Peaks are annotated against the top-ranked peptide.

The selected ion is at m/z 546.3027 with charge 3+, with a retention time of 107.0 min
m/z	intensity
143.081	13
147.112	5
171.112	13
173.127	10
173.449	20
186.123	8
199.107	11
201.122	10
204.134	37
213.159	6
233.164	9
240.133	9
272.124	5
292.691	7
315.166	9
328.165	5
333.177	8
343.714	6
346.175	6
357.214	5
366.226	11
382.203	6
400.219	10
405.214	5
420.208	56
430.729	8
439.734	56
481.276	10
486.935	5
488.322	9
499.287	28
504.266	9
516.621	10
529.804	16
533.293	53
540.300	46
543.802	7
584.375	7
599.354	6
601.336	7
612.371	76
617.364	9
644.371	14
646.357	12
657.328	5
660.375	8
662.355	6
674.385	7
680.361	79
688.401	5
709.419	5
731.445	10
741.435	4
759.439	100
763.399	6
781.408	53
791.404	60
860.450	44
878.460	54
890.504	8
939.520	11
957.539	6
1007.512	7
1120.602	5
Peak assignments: y1 147.112, y2 204.134, y3 333.177, y4 420.208, y5 533.293, y6 680.361, y7 781.408, y8 878.460, y8 2+ 439.734, b2 143.081, b3 272.124, b4 400.219, b5 499.287, b6 612.371, b7 759.439, b9 957.539, y2-H2O 186.123, y3-H2O 315.166, y6-H2O 662.355, y7-H2O 763.399, y8-H2O 860.450, y8-H2O 2+ 430.729, y9-H2O 1007.512, y9-H2O 2+ 504.266, y10-H2O 1120.602, y12-H2O 2+ 674.385, b4-H2O 382.203, b5-H2O 481.276, b7-H2O 741.435, b9-H2O 939.520, b10-H2O 2+ 543.802, a6 584.375, a7 731.445, p-H2O 3+ 540.300, internal PT-CO 171.112, internal LS-CO 173.127, internal PT 199.107, internal LS 201.122, internal VL 213.159, internal FPT-H2O 328.165, internal FPT 346.175, internal EKV 357.214, internal KVLF 488.322
First choice: AAEKVLFPTFLSEGK
ID confidence: 99%
Modified residues: none
Formula: C77H121N17O22
Precursor error: -0.6 ppm
Backbone bonds with an ion: 13 of 14
Protein: Tryptophanase (ABID13_005285, A0A3E2VBV3)
Protein positions: 103-117
Precursor neutral mass: 1635.886 Da

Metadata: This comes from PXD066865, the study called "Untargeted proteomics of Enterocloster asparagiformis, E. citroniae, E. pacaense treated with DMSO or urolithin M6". Recorded for this sample: material: cell lysate; treatment: vehicle (DMSO); time: 4 h. Proteins were subjected to digestion with trypsin. The peptides were measured on Orbitrap Fusion.